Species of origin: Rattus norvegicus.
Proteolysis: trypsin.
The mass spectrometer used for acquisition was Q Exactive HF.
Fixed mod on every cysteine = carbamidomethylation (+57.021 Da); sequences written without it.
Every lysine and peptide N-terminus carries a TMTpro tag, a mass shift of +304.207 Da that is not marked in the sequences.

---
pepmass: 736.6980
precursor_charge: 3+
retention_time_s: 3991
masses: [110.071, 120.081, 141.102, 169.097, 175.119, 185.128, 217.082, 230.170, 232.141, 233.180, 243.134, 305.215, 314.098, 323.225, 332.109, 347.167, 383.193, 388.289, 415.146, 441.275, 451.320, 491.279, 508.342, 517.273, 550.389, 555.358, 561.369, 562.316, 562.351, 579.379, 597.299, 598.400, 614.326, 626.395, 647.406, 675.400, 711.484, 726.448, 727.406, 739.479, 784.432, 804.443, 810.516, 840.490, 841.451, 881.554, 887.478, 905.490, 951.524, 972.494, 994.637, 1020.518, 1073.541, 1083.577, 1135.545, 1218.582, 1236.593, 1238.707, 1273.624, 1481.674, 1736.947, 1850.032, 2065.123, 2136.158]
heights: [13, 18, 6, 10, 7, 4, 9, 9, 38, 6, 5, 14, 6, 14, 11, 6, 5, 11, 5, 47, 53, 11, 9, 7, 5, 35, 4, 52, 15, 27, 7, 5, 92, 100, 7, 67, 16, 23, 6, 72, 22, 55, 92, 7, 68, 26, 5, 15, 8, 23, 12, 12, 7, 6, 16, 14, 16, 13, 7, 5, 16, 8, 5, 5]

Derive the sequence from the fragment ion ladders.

The precursor at m/z 736.6980 with charge 3+ has a neutral mass of 2207.072 Da.

Reading the y ions from the C-terminus, with water plus a proton (19.018) as the start:
y1 175.119: +156.101 = R
y2 232.141: +57.022 = G
y3 347.167: +115.026 = maybe D
y5 517.273: +170.106 = a gap that may be A + V, or G + L/I (this step gives no order)
y6 614.326: +97.053 = P
y7 727.406: +113.080 = L/I
y8 784.432: +57.026 = G
y9 841.451: +57.019 = G
y10 972.494: +131.043 = M
y11 1073.541: +101.047 = T
Remainder from the last y ion to MH+: 1134.54 = a gap, not read here

Reading the b ions from the N-terminus, with a proton (1.007) as the start:
b? 491.279: +490.272 = a gap that may be W, or A + D, or E + G, after taking off the terminal +304.21 (this step gives no order)
b? 562.316: +71.037 = A
b? 675.400: +113.084 = L/I
b? 804.443: +129.043 = E
b? 905.490: +101.047 = T
b? 1020.518: +115.028 = D
b? 1135.545: +115.027 = D
b? 1236.593: +101.048 = T
b? 1481.674: +245.081 = a gap that may be M + N (this step gives no order)

Combined: [490.272]ALETDDTMGGLP[170.106][115.026]GR. These steps give only the mass of each gap. Any L could be I.

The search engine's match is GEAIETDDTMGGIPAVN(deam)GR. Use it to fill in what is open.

490.272 = (tmtpro)-GE (calculated 490.271)
170.106 = AV (calculated 170.106)
115.026 = N(deam) (calculated 115.027)
Peptide mass: 2207.070 Da (calculated).

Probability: 99%
Peak identities: 141.10 internal PA-28, 169.10 internal PA, 175.12 y(1), 185.13 internal AI, 217.08 internal TD, 232.14 y(2), 243.13 internal IE, 305.22 whole tag, 314.10 internal TDD-18, 332.11 internal TDD, 347.17 y(3), 383.19 internal PAVN(deam), 491.28 b(2), 517.27 y(5), 562.32 b(3), 597.30 y(6)-17, 614.33 y(6), 647.41 a(4), 675.40 b(4), 727.41 y(7), 784.43 y(8), 804.44 b(5), 841.45 y(9), 887.48 b(6)-18, 905.49 b(6), 972.49 y(10), 1020.52 b(7), 1073.54 y(11), 1135.55 b(8), 1218.58 b(9)-18, 1236.59 b(9), 1481.67 b(12)